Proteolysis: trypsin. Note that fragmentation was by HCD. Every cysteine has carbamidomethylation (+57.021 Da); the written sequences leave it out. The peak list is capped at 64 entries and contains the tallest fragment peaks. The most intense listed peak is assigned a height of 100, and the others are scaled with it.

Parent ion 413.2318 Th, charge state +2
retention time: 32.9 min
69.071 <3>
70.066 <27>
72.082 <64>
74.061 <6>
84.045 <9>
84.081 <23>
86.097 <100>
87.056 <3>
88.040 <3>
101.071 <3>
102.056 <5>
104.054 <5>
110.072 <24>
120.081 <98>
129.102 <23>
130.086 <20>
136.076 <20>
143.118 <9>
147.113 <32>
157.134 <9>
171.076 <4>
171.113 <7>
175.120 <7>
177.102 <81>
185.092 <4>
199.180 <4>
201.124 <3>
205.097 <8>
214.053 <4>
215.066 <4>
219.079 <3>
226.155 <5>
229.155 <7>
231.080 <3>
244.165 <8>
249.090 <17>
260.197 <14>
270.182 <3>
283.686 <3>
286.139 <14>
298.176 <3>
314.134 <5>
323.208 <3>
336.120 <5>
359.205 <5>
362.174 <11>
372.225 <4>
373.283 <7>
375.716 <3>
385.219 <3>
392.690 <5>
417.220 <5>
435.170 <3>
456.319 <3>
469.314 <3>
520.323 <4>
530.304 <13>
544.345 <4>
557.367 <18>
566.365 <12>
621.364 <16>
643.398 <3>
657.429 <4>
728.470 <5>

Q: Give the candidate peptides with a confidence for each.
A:
1) GFTM[Oxidation]ILK, probability 99%

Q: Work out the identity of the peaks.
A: {"74.061": "imm T", "84.081": "imm K-NH3", "86.097": "imm L/I", "104.054": "imm M", "120.081": "imm F", "129.102": "y1-H2O", "130.086": "y1-NH3", "147.113": "y1", "177.102": "a2", "205.097": "b2", "231.080": "int(TM[Oxidation]-H2O)", "249.090": "int(TM[Oxidation])", "260.197": "y2", "362.174": "int(TM[Oxidation]I)", "373.283": "y3", "375.716": "y6-H2O++", "435.170": "b4-H2O", "456.319": "y4-CH4SO", "557.367": "y5-CH4SO", "621.364": "y5"}

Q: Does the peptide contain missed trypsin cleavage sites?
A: No, none.

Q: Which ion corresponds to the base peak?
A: Peak at m/z 86.097, assigned imm L/I: the immonium ion of leucine or isoleucine.

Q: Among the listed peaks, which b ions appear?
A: b2.

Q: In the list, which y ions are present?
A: y1, y2, y3 and y5.